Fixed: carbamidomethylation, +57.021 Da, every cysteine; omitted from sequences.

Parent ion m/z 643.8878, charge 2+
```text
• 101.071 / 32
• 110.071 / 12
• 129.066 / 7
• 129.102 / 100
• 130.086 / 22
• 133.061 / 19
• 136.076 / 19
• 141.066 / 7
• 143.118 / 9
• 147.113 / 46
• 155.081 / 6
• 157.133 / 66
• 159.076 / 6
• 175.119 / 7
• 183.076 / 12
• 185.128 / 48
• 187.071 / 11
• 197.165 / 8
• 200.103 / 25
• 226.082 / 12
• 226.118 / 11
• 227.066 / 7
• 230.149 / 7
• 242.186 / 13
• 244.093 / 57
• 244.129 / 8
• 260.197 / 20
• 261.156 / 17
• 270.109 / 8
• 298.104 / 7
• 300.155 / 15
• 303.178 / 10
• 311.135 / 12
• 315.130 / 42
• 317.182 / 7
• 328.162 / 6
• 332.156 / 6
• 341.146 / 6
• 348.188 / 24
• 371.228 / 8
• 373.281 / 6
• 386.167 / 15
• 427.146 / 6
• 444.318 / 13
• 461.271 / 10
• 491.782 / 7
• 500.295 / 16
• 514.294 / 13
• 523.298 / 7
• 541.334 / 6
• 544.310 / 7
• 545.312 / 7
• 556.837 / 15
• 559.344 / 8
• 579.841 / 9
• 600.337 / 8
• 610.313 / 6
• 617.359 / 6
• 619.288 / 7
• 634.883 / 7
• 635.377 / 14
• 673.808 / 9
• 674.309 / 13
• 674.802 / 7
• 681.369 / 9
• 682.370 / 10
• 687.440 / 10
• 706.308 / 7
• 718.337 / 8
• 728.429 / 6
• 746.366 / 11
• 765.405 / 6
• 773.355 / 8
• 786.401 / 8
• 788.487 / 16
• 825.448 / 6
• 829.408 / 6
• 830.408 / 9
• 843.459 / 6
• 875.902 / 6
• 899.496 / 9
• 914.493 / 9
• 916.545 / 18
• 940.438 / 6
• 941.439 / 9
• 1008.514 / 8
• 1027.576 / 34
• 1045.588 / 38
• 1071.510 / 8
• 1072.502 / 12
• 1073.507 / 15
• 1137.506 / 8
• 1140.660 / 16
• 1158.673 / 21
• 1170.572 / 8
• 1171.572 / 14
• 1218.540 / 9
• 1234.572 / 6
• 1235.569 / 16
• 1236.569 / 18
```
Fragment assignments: no ion series assigned
Sequence: none found

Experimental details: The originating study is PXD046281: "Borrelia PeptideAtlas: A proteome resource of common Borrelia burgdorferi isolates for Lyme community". Species: Borreliella burgdorferi.